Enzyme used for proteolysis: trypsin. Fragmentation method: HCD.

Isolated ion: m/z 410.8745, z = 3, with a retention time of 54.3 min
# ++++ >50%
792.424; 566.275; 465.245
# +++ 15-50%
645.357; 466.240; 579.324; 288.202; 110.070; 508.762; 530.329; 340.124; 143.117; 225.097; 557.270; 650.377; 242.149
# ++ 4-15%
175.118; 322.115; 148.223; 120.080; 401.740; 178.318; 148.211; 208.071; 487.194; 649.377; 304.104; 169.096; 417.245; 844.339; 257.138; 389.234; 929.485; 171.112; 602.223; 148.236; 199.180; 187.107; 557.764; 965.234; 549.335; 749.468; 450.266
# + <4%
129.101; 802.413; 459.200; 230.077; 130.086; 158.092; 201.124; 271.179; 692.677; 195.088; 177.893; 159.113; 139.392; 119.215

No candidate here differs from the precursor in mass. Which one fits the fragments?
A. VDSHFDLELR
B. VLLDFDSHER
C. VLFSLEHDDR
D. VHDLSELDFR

A.

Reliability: secure, 99%
Peak identities:
  110.070 H immonium
  120.080 F immonium
  158.092 y1-NH3+
  175.118 y1+
  187.107 a2+
  225.097 internal SH
  271.179 y2-NH3+
  288.202 y2+
  322.115 internal DSH-H2O
  340.124 internal DSH
  417.245 y3+
  465.245 y7++
  487.194 internal DSHF
  508.762 y8++
  530.329 y4+
  557.270 y9-H2O++
  557.764 y9-NH3++
  566.275 y9++
  645.357 y5+
  792.424 y6+
  929.485 y7+